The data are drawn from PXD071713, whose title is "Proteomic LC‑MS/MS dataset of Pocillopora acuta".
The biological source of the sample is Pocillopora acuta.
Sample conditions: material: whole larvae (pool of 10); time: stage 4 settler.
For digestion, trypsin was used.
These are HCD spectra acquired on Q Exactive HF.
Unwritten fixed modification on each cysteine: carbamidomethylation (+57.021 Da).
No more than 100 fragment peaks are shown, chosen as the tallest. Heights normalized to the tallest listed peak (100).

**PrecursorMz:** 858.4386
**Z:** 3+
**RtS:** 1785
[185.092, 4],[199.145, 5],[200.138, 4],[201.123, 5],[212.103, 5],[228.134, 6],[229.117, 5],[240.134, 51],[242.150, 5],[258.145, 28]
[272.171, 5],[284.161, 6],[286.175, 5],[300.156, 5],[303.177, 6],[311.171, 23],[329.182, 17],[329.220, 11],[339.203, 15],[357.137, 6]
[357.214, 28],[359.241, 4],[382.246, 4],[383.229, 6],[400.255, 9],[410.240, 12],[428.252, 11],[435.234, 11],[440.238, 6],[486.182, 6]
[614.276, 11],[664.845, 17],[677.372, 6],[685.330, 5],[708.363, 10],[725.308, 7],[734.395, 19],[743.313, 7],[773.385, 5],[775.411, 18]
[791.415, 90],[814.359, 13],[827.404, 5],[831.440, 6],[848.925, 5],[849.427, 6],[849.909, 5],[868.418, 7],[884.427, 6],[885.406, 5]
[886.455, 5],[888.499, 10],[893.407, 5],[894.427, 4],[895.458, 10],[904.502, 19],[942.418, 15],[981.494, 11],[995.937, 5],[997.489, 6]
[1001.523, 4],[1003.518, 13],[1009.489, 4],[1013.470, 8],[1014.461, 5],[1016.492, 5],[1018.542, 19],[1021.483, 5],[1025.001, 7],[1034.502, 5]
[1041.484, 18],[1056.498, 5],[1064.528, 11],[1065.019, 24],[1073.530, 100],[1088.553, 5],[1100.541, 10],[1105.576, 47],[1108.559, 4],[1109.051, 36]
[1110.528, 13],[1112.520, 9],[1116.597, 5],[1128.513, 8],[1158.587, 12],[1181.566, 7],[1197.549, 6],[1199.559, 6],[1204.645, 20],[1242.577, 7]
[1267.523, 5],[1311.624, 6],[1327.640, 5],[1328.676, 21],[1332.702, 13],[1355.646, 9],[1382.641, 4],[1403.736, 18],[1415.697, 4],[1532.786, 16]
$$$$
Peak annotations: y(3) = 359.241 | y(6) = 677.372 | y(7) = 734.395 | y(8) = 791.415 | y(9) = 904.502 | y(10) = 1018.542 | y(11) = 1105.576 | y(12) = 1204.645 | y(13) = 1332.702 | y(14) = 1403.736 | y(15) = 1532.786 | y(17)^2 = 895.458 | y(19)^2 = 981.494 | y(20)^2 = 1025.001 | y(21)^2 = 1073.530 | y(22)^2 = 1109.051 | y(23)^2 = 1158.587 | b(3) = 258.145 | b(4) = 357.214 | b(5) = 428.252 | b(14)^2 = 685.330 | b(22)^2 = 1034.502 | y(10)-17 = 1001.523 | y(11)-17 = 1088.553 | y(17)-18^2 = 886.455 | y(20)-17^2 = 1016.492 | y(21)-18^2 = 1064.528 | y(21)-17^2 = 1065.019 | y(22)-17^2 = 1100.541 | b(3)-18 = 240.134 | b(4)-18 = 339.203 | b(5)-18 = 410.240 | a(4) = 329.220 | a(5) = 400.255 | internal PS = 185.092 | internal VV = 199.145 | internal QV-28 = 200.138 | internal QV = 228.134 | internal SVV = 286.175 | internal KEA-18 = 311.171 | internal KEA = 329.182 | internal PSGDE = 486.182 | internal PSGDEK = 614.276
Sequence: ASVVAPSGDEKEAQVSNLGGGNFAIR
Match confidence: almost certain, 99%
Competing matches: n/a
Theoretical neutral mass: 2572.2881 Da; Precursor mass error: +2.3 ppm; Explained intensity: 65%; Cleavages seen: 18 of 25; Measured neutral mass: 2572.294 Da; Stretches of unproven order: A1-V3, G8-D9, E10-K11, G21-N22, A24-R26